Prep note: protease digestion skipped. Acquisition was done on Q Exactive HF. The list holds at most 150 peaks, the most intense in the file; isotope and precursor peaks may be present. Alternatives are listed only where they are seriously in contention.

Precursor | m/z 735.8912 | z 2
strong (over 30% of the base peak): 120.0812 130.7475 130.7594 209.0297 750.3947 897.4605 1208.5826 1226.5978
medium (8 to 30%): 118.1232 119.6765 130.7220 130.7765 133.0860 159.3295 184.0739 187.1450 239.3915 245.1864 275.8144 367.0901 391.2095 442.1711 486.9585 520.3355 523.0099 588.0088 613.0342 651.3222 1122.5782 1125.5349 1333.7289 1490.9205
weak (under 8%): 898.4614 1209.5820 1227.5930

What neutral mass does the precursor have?
Using (m/z − 1.00728) × 2, the mass is 1469.768 Da.

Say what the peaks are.
y2 +IL (245.1864) | b3 +RFS (391.2095) | b5 +PY (651.3222) | b6 +V (750.3947) | b7 +F (897.4605) | b11 (1226.5978) | b11-H2O (1208.5826) | imm(F) (120.0812) | b7 M+1 (898.4614) | b11-H2O M+1 (1209.5820) | b11 M+1 (1227.5930)

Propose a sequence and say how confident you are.
RFSPYVFNGGTIL
Probability: 0.99